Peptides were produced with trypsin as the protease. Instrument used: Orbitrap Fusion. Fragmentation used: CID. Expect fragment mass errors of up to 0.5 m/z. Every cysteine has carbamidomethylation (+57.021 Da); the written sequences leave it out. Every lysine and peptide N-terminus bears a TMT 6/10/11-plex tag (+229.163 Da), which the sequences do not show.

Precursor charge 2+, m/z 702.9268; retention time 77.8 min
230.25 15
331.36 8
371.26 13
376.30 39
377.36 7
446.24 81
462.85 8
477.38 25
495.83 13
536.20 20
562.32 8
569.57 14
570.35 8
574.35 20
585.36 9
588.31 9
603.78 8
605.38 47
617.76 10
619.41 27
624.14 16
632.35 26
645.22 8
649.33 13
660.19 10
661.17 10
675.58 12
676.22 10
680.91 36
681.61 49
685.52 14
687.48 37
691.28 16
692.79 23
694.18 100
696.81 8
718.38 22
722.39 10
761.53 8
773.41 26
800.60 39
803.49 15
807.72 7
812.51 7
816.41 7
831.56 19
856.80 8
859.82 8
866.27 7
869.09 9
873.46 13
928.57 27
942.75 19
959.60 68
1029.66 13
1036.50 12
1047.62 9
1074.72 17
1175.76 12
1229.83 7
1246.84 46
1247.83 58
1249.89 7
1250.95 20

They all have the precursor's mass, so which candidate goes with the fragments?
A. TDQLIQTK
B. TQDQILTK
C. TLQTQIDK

TDQLIQTK, candidate A.

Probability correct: 99%
Peak annotations:
331.36 → b1
376.30 → y1
377.36 → y1 isotope
446.24 → b2
477.38 → y2
574.35 → b3
605.38 → y3
687.48 → b4
694.18 → p-H2O 2+
718.38 → y4
800.60 → b5
831.56 → y5
928.57 → b6
959.60 → y6
1029.66 → b7
1074.72 → y7